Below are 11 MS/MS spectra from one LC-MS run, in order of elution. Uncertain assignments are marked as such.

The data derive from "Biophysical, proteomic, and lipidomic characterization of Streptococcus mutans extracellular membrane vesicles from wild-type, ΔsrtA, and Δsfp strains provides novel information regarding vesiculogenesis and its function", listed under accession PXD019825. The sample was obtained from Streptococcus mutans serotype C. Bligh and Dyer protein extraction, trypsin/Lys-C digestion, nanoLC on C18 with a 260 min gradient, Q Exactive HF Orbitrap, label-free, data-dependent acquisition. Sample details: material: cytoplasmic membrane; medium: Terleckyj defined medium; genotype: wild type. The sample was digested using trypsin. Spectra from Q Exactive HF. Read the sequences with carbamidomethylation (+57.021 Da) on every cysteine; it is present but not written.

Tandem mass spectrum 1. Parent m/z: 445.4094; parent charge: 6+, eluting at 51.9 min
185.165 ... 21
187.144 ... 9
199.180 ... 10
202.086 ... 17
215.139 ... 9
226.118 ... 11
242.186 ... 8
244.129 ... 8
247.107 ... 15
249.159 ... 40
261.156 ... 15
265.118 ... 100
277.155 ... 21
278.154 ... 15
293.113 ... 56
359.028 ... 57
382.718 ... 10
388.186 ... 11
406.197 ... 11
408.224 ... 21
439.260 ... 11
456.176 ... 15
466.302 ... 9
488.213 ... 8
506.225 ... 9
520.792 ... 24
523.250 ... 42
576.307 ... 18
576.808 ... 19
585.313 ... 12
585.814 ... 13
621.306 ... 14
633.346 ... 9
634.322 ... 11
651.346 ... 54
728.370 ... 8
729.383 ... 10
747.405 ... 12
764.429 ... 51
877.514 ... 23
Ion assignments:
185.165 → a2+
278.154 → y2+
621.306 → y10++
728.370 → y12++
Candidate: VIEIKIEGTEVTLHRPNDSKEMK selected as M+1
Match confidence: 60%
Also possible: something unlisted (confidence 40%)

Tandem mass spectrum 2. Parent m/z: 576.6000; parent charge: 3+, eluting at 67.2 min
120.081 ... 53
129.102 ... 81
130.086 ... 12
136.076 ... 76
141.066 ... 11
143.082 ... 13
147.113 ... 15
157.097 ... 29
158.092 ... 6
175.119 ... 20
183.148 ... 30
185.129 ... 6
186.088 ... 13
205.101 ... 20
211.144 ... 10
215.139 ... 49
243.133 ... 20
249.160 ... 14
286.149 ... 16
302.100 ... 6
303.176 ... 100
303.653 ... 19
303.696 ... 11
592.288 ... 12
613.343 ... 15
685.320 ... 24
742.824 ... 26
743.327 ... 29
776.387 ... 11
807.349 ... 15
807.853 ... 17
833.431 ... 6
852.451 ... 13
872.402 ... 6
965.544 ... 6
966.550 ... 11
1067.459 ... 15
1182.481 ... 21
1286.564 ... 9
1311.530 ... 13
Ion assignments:
120.081 → immonium F
158.092 → y1-NH3+
175.119 → y1+
215.139 → a2+
243.133 → b2+
286.149 → y2-NH3+
302.100 → int EDG
303.176 → y2+
592.288 → y8++
685.320 → y10++
742.824 → y11++
743.327 → y11++ isotope
807.349 → y12++
807.853 → y12++ isotope
872.402 → y6-NH3+
Candidate: LEDGEFFWREDQR selected as M+1
Match confidence: 99%
Also possible: none in contention
Monoisotopic mass: 1725.7747 Da

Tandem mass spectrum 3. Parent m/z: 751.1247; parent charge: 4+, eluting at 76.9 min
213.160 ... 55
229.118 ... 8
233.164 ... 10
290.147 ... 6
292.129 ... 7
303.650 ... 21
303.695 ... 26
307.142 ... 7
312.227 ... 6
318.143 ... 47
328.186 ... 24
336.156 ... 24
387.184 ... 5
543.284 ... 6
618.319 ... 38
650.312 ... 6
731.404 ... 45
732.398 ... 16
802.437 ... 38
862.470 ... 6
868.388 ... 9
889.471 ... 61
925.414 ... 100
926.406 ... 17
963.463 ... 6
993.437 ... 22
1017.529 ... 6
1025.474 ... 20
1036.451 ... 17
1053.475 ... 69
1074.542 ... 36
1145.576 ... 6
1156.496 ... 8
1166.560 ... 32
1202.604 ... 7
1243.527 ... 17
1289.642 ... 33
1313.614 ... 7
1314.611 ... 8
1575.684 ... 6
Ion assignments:
213.160 → b2+
307.142 → y2+
328.186 → b3+
993.437 → y8+
1074.542 → b20-H2O++
1156.496 → y9+
1243.527 → y10+
1575.684 → y13+
Candidate: IVDLTGLDKENKVFNASYGTYHDLCK selected as M+1
Match confidence: 85%
Also possible: something unlisted (confidence 15%)
Monoisotopic mass: 2999.4699 Da

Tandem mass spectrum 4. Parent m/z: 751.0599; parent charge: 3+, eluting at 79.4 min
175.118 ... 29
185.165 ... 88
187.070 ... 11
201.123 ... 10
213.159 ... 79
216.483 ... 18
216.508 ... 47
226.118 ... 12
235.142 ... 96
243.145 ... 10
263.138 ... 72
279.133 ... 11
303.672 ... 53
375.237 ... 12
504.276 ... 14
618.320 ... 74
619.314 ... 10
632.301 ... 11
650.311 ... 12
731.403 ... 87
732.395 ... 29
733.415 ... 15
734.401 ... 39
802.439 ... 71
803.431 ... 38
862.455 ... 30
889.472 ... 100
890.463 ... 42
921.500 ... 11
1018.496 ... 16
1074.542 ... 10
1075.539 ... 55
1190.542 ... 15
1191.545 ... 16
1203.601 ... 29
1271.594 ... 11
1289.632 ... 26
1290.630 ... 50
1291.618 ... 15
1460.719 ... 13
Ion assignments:
175.118 → y1+
185.165 → a2+
187.070 → int GQ[+0.9840]
201.123 → int TV
213.159 → b2+
375.237 → y3+
504.276 → y4+
618.320 → y5+
731.403 → y6+
802.439 → y7+
862.455 → b8+
889.472 → y8+
1075.539 → y10+
1203.601 → y12+
1290.630 → y13+
1460.719 → y15+
Candidate: VIVSTYQAVSGAGQ[+0.9840]SAINETVR
Match confidence: 98%
Also possible: none in contention
Monoisotopic mass: 2250.1492 Da

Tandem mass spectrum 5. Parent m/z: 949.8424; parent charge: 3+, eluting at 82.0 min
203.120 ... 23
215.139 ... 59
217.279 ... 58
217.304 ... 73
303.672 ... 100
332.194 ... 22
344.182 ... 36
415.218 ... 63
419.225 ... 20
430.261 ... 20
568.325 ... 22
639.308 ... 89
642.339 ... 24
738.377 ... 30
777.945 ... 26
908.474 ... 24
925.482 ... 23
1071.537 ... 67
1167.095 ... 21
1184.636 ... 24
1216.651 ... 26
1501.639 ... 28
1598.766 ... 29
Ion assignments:
215.139 → b2+
332.194 → y4+
344.182 → b3+
415.218 → b4+
419.225 → y5+
568.325 → b11++
639.308 → y7+
738.377 → y8+
908.474 → y10+
1071.537 → y11+
1184.636 → y12+
1216.651 → y24++
1598.766 → y16+
Candidate: TIEAVKGVTVHINQGDIYGIVGYSGAGK selected as M+1
Match confidence: 90%
Also possible: none in contention
Monoisotopic mass: 2845.4974 Da

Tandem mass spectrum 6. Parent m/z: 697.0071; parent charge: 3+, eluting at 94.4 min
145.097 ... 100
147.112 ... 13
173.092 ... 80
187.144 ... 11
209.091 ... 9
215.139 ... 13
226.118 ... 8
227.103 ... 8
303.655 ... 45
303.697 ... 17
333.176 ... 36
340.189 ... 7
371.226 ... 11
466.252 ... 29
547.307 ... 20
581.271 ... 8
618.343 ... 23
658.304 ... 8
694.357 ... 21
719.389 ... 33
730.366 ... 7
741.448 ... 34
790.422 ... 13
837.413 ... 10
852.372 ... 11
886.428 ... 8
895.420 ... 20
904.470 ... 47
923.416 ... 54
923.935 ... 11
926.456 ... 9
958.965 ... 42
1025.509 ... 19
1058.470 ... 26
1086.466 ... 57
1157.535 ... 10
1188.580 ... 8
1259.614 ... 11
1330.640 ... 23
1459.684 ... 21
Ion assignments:
145.097 → a2+
147.112 → y1+
173.092 → b2+
187.144 → int TL-CO
215.139 → int TL
226.118 → b3-H2O+
333.176 → y3+
547.307 → y5+
618.343 → y6+
719.389 → y7+
790.422 → y8+
837.413 → y16++
852.372 → b9+
886.428 → y17-NH3++
904.470 → y9+
923.416 → b10+
958.965 → y19++
1058.470 → a11+
1086.466 → b11+
1459.684 → y14+
Candidate: TAAGDTLEAAYVNATATIGEK, carrying a sodium ion in place of a proton (+21.982 Da) at an undetermined site
Match confidence: 90%
Also possible: none in contention

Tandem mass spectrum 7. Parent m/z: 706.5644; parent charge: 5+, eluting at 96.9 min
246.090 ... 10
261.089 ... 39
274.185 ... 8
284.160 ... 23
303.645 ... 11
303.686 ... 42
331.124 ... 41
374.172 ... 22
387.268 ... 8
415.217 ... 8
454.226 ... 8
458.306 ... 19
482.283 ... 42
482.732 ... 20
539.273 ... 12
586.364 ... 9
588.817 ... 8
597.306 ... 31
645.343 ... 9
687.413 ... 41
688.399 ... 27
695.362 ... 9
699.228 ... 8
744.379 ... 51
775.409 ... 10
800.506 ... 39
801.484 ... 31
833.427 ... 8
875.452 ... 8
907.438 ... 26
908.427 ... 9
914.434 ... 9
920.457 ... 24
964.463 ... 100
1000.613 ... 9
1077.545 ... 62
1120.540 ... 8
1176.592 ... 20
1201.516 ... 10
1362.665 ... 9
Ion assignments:
261.089 → b2+
374.172 → b3+
415.217 → int DSVL
454.226 → y7++
482.283 → y4+
482.732 → y8++
539.273 → y9++
588.817 → y10++
597.306 → y5+
645.343 → y11++
744.379 → y6+
907.438 → y7+
964.463 → y8+
1077.545 → y9+
1176.592 → b20++
Candidate: MEIIKIDSHKDIEQQEDSVLVLGYFDGLHR selected as M+1
Match confidence: 90%
Also possible: none in contention
Monoisotopic mass: 3526.7766 Da

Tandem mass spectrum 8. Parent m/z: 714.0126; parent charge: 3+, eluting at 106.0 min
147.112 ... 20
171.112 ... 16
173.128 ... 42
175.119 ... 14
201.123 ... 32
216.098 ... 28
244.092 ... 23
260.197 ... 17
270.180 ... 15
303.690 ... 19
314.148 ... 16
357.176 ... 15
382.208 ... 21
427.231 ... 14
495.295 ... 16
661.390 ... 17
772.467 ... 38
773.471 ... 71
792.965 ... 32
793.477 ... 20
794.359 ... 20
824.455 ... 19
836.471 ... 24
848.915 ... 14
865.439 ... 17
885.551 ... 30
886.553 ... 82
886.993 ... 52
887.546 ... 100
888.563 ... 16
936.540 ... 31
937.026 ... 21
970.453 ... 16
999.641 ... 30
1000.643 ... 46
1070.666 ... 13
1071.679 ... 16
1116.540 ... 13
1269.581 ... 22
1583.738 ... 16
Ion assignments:
147.112 → y1+
173.128 → a2+
201.123 → b2+
260.197 → y2+
661.390 → y6+
824.455 → y7+
848.915 → y14++
970.453 → y16++
1269.581 → y10+
1583.738 → y13+
Candidate: VTNEITNVMEYYNSSLIK with a sodium ion in place of a proton (+21.982 Da); the site is not settled
Match confidence: 40%
Also possible: something unlisted (confidence 60%)

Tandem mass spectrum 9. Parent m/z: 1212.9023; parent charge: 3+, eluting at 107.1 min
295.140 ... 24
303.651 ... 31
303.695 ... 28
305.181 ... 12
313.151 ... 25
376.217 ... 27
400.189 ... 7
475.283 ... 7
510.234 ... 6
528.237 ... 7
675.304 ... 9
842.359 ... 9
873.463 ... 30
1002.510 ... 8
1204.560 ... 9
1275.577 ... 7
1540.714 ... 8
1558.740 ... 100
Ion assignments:
295.140 → int FF
305.181 → y3+
313.151 → int PSQ
376.217 → y4+
475.283 → y5+
510.234 → int SQFF
528.237 → int PSQSQ
675.304 → int PSQSQF
873.463 → y9+
1002.510 → y10+
1204.560 → y12+
1540.714 → y15-H2O+
1558.740 → y15+
Candidate: INPSQSQFFSVMTMQNHVPWASDEPSDVVATGK selected as M+2
Match confidence: 35%
Also possible: IN[+0.9840]PSQSQFFSVMTMQNHVPWASDEPSDVVATGK selected as M+1 (confidence 10%); INPSQSQFFSVMTMQN[+0.9840]HVPWASDEPSDVVATGK selected as M+1 (confidence 5%); something unlisted (confidence 50%)
The extra dalton could be deamidation or an isotope peak.

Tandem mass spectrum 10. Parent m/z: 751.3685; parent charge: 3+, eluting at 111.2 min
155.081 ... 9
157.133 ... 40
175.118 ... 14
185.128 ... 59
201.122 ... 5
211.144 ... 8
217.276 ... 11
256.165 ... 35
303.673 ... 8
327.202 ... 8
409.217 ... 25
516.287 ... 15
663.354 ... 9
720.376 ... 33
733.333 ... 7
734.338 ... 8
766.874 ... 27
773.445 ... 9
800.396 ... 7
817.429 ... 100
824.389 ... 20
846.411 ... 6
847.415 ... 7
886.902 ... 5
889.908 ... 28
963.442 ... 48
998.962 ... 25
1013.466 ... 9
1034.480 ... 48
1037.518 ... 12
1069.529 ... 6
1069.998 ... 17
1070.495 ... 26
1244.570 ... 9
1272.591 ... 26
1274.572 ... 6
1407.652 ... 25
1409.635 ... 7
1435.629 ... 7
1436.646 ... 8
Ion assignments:
155.081 → int PG
157.133 → a2+
175.118 → y1+
185.128 → b2+
201.122 → int SL
256.165 → b3+
327.202 → b4+
409.217 → y8++
516.287 → y5+
663.354 → y6+
720.376 → y7+
800.396 → y8-NH3+
817.429 → y8+
824.389 → y16++
889.908 → y17++
963.442 → y18++
998.962 → y19++
1013.466 → b10+
1034.480 → y20++
1037.518 → y10+
1069.998 → y21++
1070.495 → y21++ isotope
1272.591 → b13+
Candidate: LAAAFMDSLATTGYPGFGNGLR and a sodium ion in place of a proton (+21.982 Da), position not fixed by the fragments
Match confidence: 90%
Also possible: none in contention

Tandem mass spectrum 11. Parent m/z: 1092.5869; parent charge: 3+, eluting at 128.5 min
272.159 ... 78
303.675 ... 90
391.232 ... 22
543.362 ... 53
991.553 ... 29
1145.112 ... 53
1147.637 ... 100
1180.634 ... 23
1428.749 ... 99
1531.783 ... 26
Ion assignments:
272.159 → b3+
543.362 → y5+
991.553 → y9+
1145.112 → y21++
1147.637 → y11+
1180.634 → y22++
1428.749 → y27++
Candidate: TIGFPTANLAPLDRTYLPADGVYVADVIVGR selected as M+1
Match confidence: 60%
Also possible: something unlisted (confidence 40%)